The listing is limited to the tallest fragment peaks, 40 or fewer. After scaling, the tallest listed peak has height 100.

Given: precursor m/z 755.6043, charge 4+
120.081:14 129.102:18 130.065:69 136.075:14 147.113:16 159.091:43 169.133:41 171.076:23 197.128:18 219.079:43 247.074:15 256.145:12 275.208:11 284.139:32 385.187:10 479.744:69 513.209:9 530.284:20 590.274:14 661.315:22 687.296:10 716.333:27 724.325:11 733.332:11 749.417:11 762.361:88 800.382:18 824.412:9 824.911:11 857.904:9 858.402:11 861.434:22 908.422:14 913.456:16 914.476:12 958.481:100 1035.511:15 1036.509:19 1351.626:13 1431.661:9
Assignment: DMPWNDGKDKNYNVPWTPVTADNVDK
Estimated probability: 0.90
Other candidates: n/a
Modifications: none
Elemental formula: C133H195N35O44S
Share of listed intensity explained: 63%
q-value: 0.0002
Observed mass: 3018.388 Da
Fragment ions:
  958.481 y9
  762.361 y7
  479.744 y9++
  159.091 Imm-W
  219.079 a2
  169.133 internal VP-CO
  284.139 internal PW
  661.315 y6
  861.434 y8
  197.128 internal VP
  129.102 y1-H2O
  147.113 y1
  247.074 b2
  590.274 y5
  136.075 Imm-Y
  908.422 y16-NH3++
  256.145 internal PW-CO
  385.187 internal PWT
  513.209 internal PWND

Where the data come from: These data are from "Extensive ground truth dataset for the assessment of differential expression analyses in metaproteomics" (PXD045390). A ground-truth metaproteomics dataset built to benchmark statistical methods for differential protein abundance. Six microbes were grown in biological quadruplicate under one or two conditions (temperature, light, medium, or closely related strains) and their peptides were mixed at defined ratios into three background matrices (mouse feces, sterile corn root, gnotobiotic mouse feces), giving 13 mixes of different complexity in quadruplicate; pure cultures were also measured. Protease: trypsin. The peptide ions were fragmented by HCD; the mass spectrometer was Orbitrap Exploris 480.